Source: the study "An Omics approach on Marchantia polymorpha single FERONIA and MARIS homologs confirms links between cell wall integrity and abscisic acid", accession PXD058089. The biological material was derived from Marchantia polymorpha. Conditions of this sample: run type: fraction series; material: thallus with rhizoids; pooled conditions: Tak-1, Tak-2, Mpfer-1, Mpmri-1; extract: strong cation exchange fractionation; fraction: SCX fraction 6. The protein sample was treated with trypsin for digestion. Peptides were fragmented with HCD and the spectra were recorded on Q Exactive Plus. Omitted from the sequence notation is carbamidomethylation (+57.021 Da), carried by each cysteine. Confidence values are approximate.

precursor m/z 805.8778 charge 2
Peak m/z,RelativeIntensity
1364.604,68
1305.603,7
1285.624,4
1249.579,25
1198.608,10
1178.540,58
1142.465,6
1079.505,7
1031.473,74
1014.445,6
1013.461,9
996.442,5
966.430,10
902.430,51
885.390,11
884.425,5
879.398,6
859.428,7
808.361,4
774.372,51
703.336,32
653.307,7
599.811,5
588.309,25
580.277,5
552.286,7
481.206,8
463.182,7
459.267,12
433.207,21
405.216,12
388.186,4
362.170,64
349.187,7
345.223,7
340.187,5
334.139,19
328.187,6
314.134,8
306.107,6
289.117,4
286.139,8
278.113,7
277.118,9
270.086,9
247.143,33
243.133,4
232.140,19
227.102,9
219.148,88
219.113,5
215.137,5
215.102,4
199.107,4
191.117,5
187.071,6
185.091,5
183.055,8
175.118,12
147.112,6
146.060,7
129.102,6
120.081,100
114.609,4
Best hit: FVDAFEQADENLGR 99%
Modifications: none
Elemental formula: C70H103N19O25
Error: +2.4 ppm
Bond coverage: 12 of 13
Order not shown by the fragments: F1-V2
Interpreted peaks: [(120.081, "F immonium"), (175.118, "y1"), (187.071, "internal DA"), (191.117, "internal AF-CO"), (215.102, "internal VD"), (219.113, "internal AF"), (219.148, "a2"), (232.140, "y2"), (247.143, "b2"), (277.118, "internal FE"), (286.139, "internal VDA"), (334.139, "internal DAF"), (345.223, "y3"), (362.170, "b3"), (433.207, "b4"), (459.267, "y4"), (463.182, "internal DAFE"), (580.277, "b5"), (588.309, "y5"), (703.336, "y6"), (774.372, "y7"), (884.425, "y8-H2O"), (902.430, "y8"), (1013.461, "y9-H2O"), (1014.445, "y9-NH3"), (1031.473, "y9"), (1178.540, "y10"), (1249.579, "y11"), (1364.604, "y12")]